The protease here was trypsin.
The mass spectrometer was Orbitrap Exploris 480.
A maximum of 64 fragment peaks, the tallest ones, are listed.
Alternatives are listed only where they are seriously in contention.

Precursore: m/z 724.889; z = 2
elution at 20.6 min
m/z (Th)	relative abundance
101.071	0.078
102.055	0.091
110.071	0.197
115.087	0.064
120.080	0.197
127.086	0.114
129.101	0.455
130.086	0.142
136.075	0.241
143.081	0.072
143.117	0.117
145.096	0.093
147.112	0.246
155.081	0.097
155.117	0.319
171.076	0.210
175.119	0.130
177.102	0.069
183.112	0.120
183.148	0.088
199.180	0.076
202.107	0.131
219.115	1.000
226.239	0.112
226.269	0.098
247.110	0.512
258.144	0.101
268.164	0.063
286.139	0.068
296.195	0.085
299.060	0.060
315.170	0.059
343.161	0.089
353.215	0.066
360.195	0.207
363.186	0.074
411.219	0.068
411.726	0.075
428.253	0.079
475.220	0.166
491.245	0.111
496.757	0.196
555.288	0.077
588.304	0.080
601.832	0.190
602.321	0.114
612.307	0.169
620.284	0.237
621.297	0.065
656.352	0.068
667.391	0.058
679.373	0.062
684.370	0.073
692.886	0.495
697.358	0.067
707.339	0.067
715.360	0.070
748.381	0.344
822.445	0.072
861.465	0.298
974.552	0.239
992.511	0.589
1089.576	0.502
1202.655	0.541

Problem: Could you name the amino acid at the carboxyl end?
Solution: K, lysine.

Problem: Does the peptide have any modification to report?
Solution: Yes. On the peptide: oxidation on M1.

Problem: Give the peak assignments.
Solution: 147.112 -> y1, 363.186 -> y3, 491.245 -> y4, 620.284 -> y5, 748.381 -> y6, 861.465 -> y7, 974.552 -> y8, 1089.576 -> y9, 1202.655 -> y10, 601.832 -> y10^2, 247.110 -> b2, 360.195 -> b3, 475.220 -> b4, 588.304 -> b5, 129.101 -> y1-H2O, 130.086 -> y1-NH3, 258.144 -> y2-H2O, 183.112 -> b2-CH4SO, 296.195 -> b3-CH4SO, 411.219 -> b4-CH4SO, 219.115 -> a2, 692.886 -> prec-CH4SO^2, 101.071 -> imm. Q, 102.055 -> imm. E

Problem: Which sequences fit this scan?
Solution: M(+15.99)VLDLLKEQSEK (confidence 0.99)